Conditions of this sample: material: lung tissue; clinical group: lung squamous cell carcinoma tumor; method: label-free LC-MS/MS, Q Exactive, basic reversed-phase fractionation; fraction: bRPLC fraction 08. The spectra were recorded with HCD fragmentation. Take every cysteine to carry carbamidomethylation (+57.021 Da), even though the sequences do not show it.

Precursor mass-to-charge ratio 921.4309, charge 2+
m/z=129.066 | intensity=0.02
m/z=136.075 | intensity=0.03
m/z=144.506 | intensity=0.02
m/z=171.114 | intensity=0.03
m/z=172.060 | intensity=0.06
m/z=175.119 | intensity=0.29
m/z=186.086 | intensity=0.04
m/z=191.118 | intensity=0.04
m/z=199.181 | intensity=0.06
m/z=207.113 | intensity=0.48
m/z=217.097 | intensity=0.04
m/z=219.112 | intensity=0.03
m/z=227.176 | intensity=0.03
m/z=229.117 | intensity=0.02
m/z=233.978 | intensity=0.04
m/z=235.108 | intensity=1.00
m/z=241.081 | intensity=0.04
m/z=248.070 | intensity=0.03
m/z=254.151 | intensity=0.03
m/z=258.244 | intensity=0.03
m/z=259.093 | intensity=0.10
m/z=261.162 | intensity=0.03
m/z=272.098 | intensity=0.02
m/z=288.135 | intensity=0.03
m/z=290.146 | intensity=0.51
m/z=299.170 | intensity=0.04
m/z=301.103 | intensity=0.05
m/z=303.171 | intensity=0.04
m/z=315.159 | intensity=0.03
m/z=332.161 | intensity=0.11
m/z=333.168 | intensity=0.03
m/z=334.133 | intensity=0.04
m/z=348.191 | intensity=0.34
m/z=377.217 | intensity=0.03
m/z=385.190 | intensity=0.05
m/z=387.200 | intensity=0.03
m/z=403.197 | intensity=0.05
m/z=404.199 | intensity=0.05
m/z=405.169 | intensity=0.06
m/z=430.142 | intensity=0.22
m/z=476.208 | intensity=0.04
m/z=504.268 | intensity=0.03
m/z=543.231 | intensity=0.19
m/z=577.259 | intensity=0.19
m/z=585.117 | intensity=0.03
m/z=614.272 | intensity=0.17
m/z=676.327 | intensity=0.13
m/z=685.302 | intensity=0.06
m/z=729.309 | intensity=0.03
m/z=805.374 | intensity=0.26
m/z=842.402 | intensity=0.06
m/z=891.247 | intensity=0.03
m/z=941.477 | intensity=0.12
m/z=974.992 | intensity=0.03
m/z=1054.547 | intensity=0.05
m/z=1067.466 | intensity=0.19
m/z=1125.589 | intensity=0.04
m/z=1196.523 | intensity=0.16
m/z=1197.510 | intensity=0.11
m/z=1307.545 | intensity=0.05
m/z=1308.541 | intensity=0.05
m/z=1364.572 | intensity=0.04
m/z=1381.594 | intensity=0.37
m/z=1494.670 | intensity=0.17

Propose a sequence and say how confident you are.
SFILGQEFDEVTADDR (firm, 99%)

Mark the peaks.
171.114: LG internal | 175.119: y1 | 186.086: GQ internal | 199.181: IL-CO internal | 207.113: a2 | 217.097: b2-H2O | 227.176: IL internal | 229.117: EV internal | 235.108: b2 | 290.146: y2 | 299.170: LGQ internal | 348.191: b3 | 405.169: y3 | 476.208: y4 | 577.259: y5 | 676.327: y6 | 805.374: y7 | 1067.466: y9 | 1307.545: y11-NH3 | 1308.541: y11-NH3 13C | 1364.572: y12-NH3 | 1381.594: y12 | 1494.670: y13

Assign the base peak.
m/z 235.108 is assigned as b2, that is, the first 2 residues (SF), charge 1+.

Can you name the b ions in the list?
b2 and b3.